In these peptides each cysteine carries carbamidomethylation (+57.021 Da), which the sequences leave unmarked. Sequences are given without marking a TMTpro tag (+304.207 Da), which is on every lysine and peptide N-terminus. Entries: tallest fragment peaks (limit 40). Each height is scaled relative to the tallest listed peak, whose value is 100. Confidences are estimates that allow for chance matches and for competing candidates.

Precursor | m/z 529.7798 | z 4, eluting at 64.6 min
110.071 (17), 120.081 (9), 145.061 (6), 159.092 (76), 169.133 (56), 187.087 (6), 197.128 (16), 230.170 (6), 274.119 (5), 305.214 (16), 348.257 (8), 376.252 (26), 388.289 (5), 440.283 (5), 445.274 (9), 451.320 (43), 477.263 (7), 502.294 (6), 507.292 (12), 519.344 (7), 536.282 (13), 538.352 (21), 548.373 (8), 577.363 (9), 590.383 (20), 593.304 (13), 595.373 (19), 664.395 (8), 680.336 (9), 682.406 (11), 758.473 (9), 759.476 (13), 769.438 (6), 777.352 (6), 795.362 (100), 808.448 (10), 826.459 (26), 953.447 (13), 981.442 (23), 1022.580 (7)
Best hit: ACGSDWIPVGSSGSK [99%]
Mods: only the fixed ones; Calculated mass: 2115.0916 Da; Precursor mass error: -0.7 ppm; Backbone bonds with an ion: 13 of 14; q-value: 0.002; Protein: Neurochondrin (Ncdn, O35095); Taxon: Rattus norvegicus
Peak identities: 145.061 = int. GS; 159.092 = immonium W; 169.133 = int. PV-CO; 197.128 = int. PV; 305.214 = intact tag; 348.257 = a1; 376.252 = b1; 451.320 = y1; 536.282 = b2; 538.352 = y2; 577.363 = y3-H2O; 593.304 = b3; 595.373 = y3; 664.395 = y4-H2O; 680.336 = b4; 682.406 = y4; 769.438 = y5; 777.352 = b5-H2O; 795.362 = b5; 808.448 = y6-H2O; 826.459 = y6; 953.447 = a6; 981.442 = b6; 1022.580 = y8

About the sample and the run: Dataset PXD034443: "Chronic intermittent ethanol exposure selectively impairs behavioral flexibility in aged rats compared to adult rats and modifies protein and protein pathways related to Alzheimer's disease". This one is from Rattus norvegicus. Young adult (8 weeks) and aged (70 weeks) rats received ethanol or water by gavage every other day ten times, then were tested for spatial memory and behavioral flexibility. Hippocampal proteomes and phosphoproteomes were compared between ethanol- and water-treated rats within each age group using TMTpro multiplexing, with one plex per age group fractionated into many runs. Conditions of this sample: material: hippocampus; time: aged (70 weeks old at start); tmt mix: ethanol gavage and water gavage rats; fraction: 6. Proteolytic enzyme: trypsin. Instrument for these spectra: Q Exactive HF.